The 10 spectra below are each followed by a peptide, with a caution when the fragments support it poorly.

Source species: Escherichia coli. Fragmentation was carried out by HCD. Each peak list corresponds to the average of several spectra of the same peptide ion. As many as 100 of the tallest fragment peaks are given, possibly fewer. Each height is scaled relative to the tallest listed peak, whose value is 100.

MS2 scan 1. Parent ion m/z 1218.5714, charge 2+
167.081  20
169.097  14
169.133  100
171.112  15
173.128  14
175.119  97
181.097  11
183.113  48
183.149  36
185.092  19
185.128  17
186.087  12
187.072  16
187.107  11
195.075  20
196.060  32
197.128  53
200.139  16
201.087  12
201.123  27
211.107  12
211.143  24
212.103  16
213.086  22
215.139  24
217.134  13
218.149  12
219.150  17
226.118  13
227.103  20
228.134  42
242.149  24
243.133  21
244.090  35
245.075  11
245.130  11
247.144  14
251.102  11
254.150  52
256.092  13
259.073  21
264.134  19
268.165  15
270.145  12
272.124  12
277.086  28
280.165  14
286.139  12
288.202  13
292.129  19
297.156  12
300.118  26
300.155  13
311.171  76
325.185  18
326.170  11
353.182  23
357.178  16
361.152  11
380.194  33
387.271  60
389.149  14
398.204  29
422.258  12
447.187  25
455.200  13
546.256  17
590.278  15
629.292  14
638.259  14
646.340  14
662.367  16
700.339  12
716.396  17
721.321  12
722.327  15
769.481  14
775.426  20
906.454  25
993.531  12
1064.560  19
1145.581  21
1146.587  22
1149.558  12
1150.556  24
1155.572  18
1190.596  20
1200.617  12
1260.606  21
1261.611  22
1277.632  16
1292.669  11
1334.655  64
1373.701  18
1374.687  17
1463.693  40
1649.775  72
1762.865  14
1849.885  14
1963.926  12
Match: EM[+15.9949]PVNSIWEGSGNIMC[+57.0215]LDVLR (high)
Elemental formula: C103H166N28O34S3
Species: Escherichia coli
Order not shown by the fragments: E1-M2, P3-V4, G12-I14, M15-D18
Annotation:
y1 175.119
internal PVN 311.171
y14 1649.775
y12 1334.655
y3 387.271
y13 1463.693
internal PVNS 398.204
b2 277.086
y7 906.454
b2-CH4SO 213.086
y11-NH3 isotope 1261.611
b2-H2O 259.073
y11-NH3 1260.606
y10 1190.596
y11 1277.632
internal C[+57.0215]LD 389.149
y15 1762.865
y16 1849.885
y2 288.202
b4-H2O 455.200
y17 1963.926

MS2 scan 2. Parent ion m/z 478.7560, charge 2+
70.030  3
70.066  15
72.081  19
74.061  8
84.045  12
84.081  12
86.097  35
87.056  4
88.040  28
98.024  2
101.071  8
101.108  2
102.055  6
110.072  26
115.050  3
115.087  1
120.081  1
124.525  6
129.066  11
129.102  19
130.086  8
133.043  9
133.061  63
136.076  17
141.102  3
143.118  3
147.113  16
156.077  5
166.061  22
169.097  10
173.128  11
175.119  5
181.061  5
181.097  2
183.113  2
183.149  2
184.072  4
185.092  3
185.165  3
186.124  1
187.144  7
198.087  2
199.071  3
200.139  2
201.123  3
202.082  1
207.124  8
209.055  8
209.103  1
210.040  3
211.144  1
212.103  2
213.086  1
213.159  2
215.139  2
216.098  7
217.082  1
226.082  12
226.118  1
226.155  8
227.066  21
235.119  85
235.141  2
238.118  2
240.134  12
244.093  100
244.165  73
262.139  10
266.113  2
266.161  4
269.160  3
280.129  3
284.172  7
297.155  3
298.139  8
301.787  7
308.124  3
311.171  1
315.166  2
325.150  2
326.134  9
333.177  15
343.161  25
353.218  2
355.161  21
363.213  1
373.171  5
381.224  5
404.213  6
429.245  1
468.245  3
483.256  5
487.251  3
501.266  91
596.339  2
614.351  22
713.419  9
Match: DQVIPAADK (high)
Elemental formula: C41H69N11O15
Species: Escherichia coli
Order not shown by the fragments: D1-Q2
Annotation:
b2 244.093
y5 501.266
Imm-L/I 86.097
a1 88.040
b3 343.161
y6 614.351
internal PAAD 355.161
b2-NH3 227.066
y1-H2O 129.102
Imm-V 72.081
y1 147.113
Imm-P 70.066
y3 333.177
Imm-K-NH3 84.081
Imm-Q-NH3 84.045
internal PAA 240.134
b2-H2O 226.082
y2 262.139
internal PA 169.097
y7 713.419
b3-NH3 326.134
y1-NH3 130.086
Imm-Q 101.071
a2 216.098
y4 404.213
y5-H2O 483.256
internal VI-CO 185.165
internal PA-CO 141.102
internal VI 213.159
b3-H2O 325.150
internal IPAA 353.218
Imm-K 101.108
y6-H2O 596.339
a3 315.166
internal IP-CO 183.149
internal IP 211.144

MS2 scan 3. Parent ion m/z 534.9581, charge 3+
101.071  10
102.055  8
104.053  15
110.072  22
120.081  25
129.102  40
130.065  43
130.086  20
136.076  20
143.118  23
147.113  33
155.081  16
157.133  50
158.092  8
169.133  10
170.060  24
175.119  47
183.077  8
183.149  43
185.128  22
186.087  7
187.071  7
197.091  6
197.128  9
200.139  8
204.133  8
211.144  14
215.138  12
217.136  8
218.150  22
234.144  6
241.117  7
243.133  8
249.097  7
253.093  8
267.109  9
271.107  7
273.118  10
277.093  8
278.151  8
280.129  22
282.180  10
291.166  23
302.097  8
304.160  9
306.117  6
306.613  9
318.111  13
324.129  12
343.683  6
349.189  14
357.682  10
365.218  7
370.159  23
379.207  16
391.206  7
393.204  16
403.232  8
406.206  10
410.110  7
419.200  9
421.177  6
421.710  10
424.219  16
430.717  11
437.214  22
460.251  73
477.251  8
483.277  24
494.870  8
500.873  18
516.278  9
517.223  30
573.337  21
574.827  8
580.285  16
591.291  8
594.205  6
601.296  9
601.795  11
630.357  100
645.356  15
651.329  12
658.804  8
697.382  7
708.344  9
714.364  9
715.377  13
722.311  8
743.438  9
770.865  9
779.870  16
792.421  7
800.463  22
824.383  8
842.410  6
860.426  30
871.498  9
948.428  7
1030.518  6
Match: EHGLPPTAGLGIGIDR (high)
Elemental formula: C70H115N21O22
Species: Escherichia coli
Order not shown by the fragments: E1-H2, P5-T7, I14-D15
Annotation:
y6 630.357
y4 460.251
y1 175.119
b9 860.426
Imm-H 110.072
y8 800.463
b4 437.214
y5 573.337
internal PPTAG 424.219
b8-H2O++ 393.204
b3 324.129
b9++ 430.717
b7-H2O++ 357.682
y2-NH3 273.118
b9-H2O++ 421.710
y9 871.498
b2 267.109
b4-H2O 419.200
y7 743.438
y3 403.232
a1 102.055
y1-NH3 158.092
y12-H2O++ 574.827
internal GLPP 365.218
b2-H2O 249.097
b9-H2O 842.410
b3-H2O 306.117

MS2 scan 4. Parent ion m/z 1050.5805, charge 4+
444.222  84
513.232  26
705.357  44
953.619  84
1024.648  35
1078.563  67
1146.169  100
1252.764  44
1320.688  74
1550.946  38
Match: ELPDHLPLYLEYLAQLPQSEAVEGLKDIAPILALLSAR (low)
Annotation:
y22++ 1146.169
y9 953.619
b11 1320.688
b9 1078.563
y12 1252.764
b6 705.357
y15 1550.946
y10 1024.648
internal PQSEA 513.232

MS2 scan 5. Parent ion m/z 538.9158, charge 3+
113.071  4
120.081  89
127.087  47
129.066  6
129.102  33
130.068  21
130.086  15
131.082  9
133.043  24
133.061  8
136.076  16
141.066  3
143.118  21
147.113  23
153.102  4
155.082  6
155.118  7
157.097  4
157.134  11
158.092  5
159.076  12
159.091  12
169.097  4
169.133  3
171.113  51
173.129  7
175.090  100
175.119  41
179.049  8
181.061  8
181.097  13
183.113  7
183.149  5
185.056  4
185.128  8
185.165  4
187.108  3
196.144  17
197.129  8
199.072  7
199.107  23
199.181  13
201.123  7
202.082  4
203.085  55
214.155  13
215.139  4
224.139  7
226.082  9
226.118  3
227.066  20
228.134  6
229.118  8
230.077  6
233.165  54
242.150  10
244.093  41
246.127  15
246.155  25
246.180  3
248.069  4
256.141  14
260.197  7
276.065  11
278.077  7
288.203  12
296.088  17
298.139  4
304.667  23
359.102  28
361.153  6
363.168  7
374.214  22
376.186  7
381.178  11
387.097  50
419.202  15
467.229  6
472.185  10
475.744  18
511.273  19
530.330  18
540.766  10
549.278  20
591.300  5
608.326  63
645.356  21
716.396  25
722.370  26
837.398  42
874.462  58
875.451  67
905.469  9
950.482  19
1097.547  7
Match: EN[+0.9840]C[+57.0215]IFLDNPHQAR (high)
Elemental formula: C68H103N21O23S
Species: Escherichia coli
Order not shown by the fragments: E1-I4
Annotation:
Imm-F 120.081
y5 608.326
b3-H2O 387.097
y7 837.398
y1 175.119
y6 722.370
y2 246.155
Imm-C(cam) 133.043
y5++ 304.667
y3 374.214
y9++ 549.278
b2-H2O 227.066
y4 511.273
y8 950.482
y8++ 475.744
y7++ 419.202
y4++ 256.141
y9-NH3++ 540.766
internal FLD 376.186
y9 1097.547
y8-NH3++ 467.229
y5-NH3 591.300
y1-NH3 158.092

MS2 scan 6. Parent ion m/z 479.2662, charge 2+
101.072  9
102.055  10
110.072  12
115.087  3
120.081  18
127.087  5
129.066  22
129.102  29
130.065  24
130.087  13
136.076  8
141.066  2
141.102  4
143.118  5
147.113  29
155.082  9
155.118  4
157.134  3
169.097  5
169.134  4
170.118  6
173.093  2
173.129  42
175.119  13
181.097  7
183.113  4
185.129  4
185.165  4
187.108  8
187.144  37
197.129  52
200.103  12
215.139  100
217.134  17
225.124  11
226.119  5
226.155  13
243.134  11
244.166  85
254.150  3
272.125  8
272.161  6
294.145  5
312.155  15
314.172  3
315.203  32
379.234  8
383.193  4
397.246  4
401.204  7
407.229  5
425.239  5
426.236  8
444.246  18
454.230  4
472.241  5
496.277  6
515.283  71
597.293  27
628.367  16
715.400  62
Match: EISLAEAPK (high)
Elemental formula: C42H72N10O15
Order not shown by the fragments: E1-I2
Annotation:
a2 215.139
y2 244.166
y5 515.283
y7 715.400
y3 315.203
y1-H2O 129.102
y1 147.113
y4 444.246
y6 628.367
b3-H2O 312.155
y2-H2O 226.155
y1-NH3 130.087
b2-H2O 225.124
b2 243.134
a1 102.055
internal AEA 272.125
y4-H2O 426.236
internal SLAE 401.204
b5-H2O 496.277
internal SLA 272.161
b4-H2O 425.239
internal AP 169.097
internal LA 185.129
internal AP-CO 141.102
internal LA-CO 157.134
internal LAE 314.172
internal SLA-H2O 254.150

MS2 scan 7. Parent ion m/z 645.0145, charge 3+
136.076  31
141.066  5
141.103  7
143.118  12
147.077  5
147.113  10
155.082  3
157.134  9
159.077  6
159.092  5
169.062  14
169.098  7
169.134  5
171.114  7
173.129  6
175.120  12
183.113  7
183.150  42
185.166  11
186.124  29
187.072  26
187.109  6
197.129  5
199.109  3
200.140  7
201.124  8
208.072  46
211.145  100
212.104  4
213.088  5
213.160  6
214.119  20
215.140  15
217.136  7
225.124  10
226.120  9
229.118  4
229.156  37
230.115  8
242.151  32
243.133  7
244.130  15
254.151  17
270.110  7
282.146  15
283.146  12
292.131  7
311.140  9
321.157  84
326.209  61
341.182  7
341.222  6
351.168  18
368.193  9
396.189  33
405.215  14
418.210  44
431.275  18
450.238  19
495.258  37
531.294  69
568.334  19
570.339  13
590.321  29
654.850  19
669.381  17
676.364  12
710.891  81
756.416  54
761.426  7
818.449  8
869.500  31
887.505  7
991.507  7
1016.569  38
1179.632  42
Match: EGLNVLQYFISTHGARK (high)
Elemental formula: C87H137N25O25
Species: Escherichia coli
Order not shown by the fragments: E1-G2, L3-V5, L6-Q7, G14-R16
Annotation:
y12++ 710.891
y7 756.416
y10 1179.632
y9 1016.569
b5-H2O 495.258
b4-H2O 396.189
y8 869.500
Imm-Y 136.076
y10++ 590.321
b2 187.072
y5 568.334
y4 431.275
y6 669.381
b3-H2O 282.146
internal LQY 405.215
b2-H2O 169.062
y1 147.113
internal VLQ 341.222
a2 159.077

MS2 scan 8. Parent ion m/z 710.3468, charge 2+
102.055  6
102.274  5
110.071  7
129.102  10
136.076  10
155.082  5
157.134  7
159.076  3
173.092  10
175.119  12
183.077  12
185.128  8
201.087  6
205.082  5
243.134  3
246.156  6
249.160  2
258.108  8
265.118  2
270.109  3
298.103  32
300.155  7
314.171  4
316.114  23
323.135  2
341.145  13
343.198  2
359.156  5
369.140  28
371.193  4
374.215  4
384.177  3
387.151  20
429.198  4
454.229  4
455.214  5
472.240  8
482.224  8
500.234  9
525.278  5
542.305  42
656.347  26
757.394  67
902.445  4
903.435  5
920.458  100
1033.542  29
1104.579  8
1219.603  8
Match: EADALYTNPAQAR (high)
Elemental formula: C60H94N18O22
Species: Escherichia coli
Order not shown by the fragments: E1-A2, P9-A10
Annotation:
y8 920.458
y7 757.394
y5 542.305
b3-H2O 298.103
y9 1033.542
b4-H2O 369.140
y6 656.347
b3 316.114
b4 387.151
y1 175.119
b2-H2O 183.077
a2 173.092
Imm-Y 136.076
b5 500.234
y10 1104.579
internal AL 185.128
internal ADA 258.108
a5 472.240
b5-H2O 482.224
y11 1219.603
internal AL-CO 157.134
internal DAL 300.155
a1 102.055
y2 246.156
b2 201.087
y5-NH3 525.278
a4 359.156
y8-NH3 903.435
y8-H2O 902.445
internal ADAL 371.193
y3 374.215
internal YT 265.118

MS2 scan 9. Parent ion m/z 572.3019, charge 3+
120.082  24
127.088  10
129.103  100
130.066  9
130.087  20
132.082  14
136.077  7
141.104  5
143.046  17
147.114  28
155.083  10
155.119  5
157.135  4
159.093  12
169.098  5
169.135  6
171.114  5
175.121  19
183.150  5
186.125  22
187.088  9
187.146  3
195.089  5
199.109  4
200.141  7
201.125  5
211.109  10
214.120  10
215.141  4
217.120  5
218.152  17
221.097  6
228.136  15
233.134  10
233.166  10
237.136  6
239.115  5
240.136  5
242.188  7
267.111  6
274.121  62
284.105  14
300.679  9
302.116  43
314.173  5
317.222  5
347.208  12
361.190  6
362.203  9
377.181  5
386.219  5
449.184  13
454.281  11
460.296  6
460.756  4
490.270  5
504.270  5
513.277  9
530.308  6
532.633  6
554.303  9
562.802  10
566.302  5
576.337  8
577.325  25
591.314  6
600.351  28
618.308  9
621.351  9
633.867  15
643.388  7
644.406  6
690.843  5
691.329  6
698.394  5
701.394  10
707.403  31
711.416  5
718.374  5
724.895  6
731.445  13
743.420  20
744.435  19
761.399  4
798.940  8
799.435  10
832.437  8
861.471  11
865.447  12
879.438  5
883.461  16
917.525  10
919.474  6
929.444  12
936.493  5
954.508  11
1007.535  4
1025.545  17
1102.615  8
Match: DWFLKAAGDEKHVAK (high)
Elemental formula: C79H119N21O22
Species: Escherichia coli
Order not shown by the fragments: D1-W2, G8-D9, E10-K11
Annotation:
y1-H2O 129.103
a2 274.121
b2 302.116
y13++ 707.403
y1 147.114
y11++ 577.325
Imm-F 120.082
y1-NH3 130.087
y10 1025.545
y2 218.152
y8 883.461
y12++ 633.867
b2-H2O 284.105
b3 449.184
y6-H2O++ 347.208
Imm-W 159.093
y4 454.281
y9 954.508
y10++ 513.277
b7 832.437
y2-H2O 200.141
internal LK 242.188
b12-NH3++ 691.329
internal FLKA 460.296
internal HV 237.136
y3 317.222
b12-H2O++ 690.843
p-H2O+++ 566.302
y2-NH3 201.125
y9-H2O 936.493
y10-H2O++ 504.270
y13-H2O++ 698.394
internal VA 171.114
y6 711.416
y10-H2O 1007.535
b6 761.399

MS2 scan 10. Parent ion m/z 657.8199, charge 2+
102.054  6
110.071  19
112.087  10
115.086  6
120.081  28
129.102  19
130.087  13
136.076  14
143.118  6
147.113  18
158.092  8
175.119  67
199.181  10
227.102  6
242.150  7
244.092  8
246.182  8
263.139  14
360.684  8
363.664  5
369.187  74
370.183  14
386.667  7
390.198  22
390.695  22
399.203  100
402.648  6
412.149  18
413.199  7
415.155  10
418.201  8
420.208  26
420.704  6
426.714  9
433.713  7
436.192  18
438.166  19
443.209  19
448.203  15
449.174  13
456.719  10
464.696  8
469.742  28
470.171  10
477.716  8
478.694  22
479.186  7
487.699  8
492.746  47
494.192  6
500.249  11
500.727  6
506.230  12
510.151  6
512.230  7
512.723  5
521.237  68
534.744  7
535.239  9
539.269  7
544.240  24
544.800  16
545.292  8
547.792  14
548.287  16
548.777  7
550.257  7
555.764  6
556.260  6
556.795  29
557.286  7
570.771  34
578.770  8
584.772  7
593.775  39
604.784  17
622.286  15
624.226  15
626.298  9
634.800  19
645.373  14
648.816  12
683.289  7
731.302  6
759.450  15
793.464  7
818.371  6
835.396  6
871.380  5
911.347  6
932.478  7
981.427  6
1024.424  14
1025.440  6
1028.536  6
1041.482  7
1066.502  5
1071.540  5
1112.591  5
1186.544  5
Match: ENN[+0.9840]YGLSITFR (fairly high)
Elemental formula: C58H87N15O20
Species: Escherichia coli
Order not shown by the fragments: E1-N2, N3-Y4, G5-F10
Annotation:
y1 175.119
y8-H2O++ 469.742
Imm-F 120.081
Imm-Y 136.076
p-H2O++ 648.816
Imm-R-NH3 112.087
y1-NH3 158.092
b2 244.092
y7 793.464
y10-NH3++ 584.772
a1 102.054
y9 1071.540